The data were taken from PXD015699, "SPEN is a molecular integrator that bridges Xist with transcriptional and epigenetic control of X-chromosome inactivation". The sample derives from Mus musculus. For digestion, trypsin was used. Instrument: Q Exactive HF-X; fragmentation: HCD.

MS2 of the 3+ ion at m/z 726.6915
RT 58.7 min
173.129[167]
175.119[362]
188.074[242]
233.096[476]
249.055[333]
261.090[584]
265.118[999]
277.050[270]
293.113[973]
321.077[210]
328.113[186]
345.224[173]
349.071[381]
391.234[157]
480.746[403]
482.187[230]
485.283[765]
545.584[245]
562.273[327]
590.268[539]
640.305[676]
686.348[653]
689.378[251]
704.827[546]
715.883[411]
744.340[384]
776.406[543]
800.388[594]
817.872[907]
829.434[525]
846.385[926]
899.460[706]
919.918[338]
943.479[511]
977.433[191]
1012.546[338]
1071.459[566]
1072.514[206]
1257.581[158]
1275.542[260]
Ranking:
* YEIDTGEETKLVNPEDVAR 90%
Organism: Mus musculus
Residues whose order the peaks leave open: Y1-E2, I3-D4, T5-K10, P14-D16, V17-A18
Fragment ions: {"y(1)": 175.119, "y(3)": 345.224, "y(6)": 686.348, "y(7)": 800.388, "y(8)": 899.460, "y(9)": 1012.546, "y(15)^2+": 829.434, "y(17)^2+": 943.479, "b(2)": 293.113, "b(11)^2+": 640.305, "a(2)": 265.118}